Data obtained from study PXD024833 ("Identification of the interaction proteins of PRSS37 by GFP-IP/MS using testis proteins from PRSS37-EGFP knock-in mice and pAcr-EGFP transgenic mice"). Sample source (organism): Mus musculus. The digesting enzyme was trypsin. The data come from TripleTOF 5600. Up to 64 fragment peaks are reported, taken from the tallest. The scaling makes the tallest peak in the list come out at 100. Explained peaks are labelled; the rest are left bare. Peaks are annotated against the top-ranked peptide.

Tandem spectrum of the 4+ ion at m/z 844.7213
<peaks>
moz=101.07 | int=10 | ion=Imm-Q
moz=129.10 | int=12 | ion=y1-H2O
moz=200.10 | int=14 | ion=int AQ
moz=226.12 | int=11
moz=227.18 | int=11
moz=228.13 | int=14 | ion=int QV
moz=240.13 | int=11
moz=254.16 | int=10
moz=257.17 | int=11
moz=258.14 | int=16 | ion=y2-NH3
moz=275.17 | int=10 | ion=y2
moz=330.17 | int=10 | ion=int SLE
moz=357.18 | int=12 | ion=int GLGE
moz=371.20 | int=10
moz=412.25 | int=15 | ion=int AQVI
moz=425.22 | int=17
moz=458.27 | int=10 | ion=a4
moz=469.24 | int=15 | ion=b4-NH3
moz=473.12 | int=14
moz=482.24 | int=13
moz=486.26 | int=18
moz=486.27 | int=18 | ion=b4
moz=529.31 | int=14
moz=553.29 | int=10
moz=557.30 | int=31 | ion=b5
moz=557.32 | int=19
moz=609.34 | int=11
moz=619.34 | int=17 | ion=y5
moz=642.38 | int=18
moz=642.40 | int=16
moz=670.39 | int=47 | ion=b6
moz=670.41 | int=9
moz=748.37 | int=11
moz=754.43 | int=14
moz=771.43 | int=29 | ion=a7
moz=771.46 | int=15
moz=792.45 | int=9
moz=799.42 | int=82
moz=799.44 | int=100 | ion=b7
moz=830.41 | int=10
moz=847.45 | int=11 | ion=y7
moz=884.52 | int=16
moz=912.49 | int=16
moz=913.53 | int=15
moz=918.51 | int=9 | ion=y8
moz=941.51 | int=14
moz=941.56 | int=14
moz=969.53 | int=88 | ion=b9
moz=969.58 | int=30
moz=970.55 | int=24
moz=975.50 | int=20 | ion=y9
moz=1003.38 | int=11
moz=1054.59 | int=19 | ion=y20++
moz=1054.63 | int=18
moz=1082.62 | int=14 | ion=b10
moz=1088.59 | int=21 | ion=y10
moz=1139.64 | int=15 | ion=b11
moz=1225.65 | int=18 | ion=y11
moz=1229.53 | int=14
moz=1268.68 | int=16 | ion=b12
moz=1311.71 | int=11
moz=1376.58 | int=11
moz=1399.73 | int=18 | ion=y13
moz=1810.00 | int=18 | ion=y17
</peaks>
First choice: RSLEAIELGLGEAQVILALSSHLGAVESEKQK
Confidence: confident
PTMs: none; Molecular formula: C147H251N41O49; Theoretical neutral mass: 3374.8409 Da; Intensity explained: 54%; Cleavages seen: 17 of 31; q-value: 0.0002; Protein match: Kinesin light chain 2 (Klc2, O88448); Species: Mus musculus; Precursor neutral mass: 3374.856 Da